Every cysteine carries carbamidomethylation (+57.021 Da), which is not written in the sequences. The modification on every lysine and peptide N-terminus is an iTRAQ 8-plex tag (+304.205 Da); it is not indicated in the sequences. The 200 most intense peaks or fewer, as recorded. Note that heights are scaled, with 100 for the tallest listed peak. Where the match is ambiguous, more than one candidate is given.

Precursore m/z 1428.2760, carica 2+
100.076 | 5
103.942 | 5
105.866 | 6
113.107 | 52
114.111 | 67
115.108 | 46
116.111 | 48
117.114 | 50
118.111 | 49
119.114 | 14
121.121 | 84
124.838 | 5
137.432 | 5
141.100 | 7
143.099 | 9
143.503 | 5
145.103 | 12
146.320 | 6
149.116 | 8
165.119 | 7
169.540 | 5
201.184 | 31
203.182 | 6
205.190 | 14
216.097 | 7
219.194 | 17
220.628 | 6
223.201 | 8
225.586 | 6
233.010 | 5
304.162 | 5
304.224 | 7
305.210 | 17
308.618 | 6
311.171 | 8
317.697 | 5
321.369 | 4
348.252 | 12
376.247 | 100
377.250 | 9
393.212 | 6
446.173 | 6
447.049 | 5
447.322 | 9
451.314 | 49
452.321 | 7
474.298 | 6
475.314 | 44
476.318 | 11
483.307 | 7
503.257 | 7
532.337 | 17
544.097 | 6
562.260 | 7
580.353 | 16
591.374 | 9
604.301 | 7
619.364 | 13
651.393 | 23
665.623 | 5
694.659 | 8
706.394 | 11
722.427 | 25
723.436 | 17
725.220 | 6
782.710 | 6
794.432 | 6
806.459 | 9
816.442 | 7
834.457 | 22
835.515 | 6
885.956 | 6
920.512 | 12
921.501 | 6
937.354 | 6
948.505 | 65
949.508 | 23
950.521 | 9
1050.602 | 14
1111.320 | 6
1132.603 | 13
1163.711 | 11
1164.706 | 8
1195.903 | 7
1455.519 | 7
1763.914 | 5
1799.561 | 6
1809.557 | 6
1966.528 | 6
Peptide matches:
1. AVGSSQNPSM[Oxidation]VNTVLNTIAAEK (confidence 99%)
Mods: oxidation on M10; Formula: C107[13C]14H207N33[15N]2O41S; Calculated monoisotopic mass: 2854.5320 Da; Error: +1.9 ppm; Share of listed intensity explained: 70%; Bond coverage: 13 of 21; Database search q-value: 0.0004; Source protein: GLNA, glutamine synthase (GLNA, B7G6Q6); Location: 485-506; Organism: Phaeodactylum tricornutum; Residues the ladder does not order: P8-L15, N16-T17
Peak identities:
- 451.31: y1
- 580.35: y2
- 651.39: y3
- 722.43: y4
- 835.52: y5
- 1050.60: y7
- 376.25: b1
- 475.31: b2
- 532.34: b3
- 619.36: b4
- 706.39: b5
- 834.46: b6
- 948.51: b7
- 816.44: b6-H2O
- 348.25: a1
- 447.32: a2
- 591.37: a4
- 806.46: a6
- 216.10: internal SQ
- 305.21: whole tag
- 113.11: tag reporter
- 114.11: tag reporter
- 115.11: tag reporter
- 116.11: tag reporter
- 117.11: tag reporter
- 118.11: tag reporter
- 119.11: tag reporter
- 121.12: tag reporter
- 377.25: b1 isotope
- 452.32: y1 isotope
- 476.32: b2 isotope
- 723.44: y4 isotope
- 949.51: b7 isotope

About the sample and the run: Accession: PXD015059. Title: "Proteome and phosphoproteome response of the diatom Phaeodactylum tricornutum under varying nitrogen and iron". This one is from Phaeodactylum tricornutum. The diatom Phaeodactylum tricornutum was grown under varying iron levels over a diel cycle, or under short-term nitrogen changes with different nitrogen sources. The proteome and phosphoproteome were profiled with iTRAQ labelling to find phosphorylation changes tied to nutrient status. Cleaved with trypsin. The mass spectrometer was LTQ Orbitrap Velos.